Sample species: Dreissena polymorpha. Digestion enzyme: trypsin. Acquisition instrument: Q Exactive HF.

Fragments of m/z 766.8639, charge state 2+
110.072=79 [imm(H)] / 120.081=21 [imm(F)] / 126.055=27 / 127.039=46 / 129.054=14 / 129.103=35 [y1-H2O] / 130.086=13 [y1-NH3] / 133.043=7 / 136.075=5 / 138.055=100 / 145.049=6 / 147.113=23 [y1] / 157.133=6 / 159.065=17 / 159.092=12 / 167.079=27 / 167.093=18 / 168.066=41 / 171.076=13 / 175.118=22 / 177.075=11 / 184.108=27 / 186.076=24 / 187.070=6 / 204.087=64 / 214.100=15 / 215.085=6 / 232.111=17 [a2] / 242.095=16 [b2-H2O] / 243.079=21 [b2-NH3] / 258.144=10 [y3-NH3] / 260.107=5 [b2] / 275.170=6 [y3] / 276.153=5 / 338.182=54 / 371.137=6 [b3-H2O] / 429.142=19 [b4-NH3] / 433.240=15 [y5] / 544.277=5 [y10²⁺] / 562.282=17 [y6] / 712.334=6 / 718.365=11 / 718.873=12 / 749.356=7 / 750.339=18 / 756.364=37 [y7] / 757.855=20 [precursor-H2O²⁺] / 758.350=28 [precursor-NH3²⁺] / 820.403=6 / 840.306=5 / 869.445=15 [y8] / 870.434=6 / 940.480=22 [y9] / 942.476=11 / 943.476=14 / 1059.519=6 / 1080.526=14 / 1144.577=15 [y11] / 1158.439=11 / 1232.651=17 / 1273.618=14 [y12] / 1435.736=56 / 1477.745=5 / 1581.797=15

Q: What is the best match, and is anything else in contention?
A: QMEGFALH[Carbamidomethyl]EGTGAK
Conf.: good
Not ruled out: none found